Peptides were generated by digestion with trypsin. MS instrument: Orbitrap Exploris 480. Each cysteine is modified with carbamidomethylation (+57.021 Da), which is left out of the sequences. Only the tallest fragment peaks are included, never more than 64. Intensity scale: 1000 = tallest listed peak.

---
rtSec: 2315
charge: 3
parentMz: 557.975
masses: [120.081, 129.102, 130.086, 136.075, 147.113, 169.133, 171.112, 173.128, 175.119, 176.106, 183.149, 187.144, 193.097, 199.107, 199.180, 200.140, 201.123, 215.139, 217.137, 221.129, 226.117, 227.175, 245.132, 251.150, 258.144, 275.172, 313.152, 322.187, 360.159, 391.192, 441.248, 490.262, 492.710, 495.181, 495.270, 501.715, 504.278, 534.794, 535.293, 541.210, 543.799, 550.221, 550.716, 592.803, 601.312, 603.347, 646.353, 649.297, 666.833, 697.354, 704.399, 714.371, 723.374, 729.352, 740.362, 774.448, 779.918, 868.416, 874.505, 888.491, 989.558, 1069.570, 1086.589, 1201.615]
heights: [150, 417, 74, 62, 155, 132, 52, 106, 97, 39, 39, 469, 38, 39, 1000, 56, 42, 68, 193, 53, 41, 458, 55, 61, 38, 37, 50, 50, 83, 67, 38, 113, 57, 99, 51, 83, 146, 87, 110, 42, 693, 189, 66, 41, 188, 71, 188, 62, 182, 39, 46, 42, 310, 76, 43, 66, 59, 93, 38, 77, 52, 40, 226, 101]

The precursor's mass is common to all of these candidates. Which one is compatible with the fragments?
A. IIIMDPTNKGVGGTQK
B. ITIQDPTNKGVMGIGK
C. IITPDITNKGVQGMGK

Option A, IIIMDPTNKGVGGTQK.

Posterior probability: 0.99
Marked peaks: {"y1": 147.113, "y2": 275.172, "y5": 490.262, "y7": 646.353, "y8": 774.448, "y9": 888.491, "y10^2+": 495.270, "y11": 1086.589, "y11^2+": 543.799, "y12": 1201.615, "y12^2+": 601.312, "y13^2+": 666.833, "y14^2+": 723.374, "y15^2+": 779.918, "b2": 227.175, "y1-H2O": 129.102, "y1-NH3": 130.086, "y2-NH3": 258.144, "y11-NH3": 1069.570, "y11-H2O^2+": 534.794, "y12-NH3^2+": 592.803, "y14-H2O^2+": 714.371, "a2": 199.180, "PT-CO internal": 171.112, "PT internal": 199.107, "IM-CO internal": 217.137, "IM internal": 245.132, "PTN internal": 313.152, "IMD internal": 360.159, "PTNK internal": 441.248, "y11-H2O^2+ 13C": 535.293}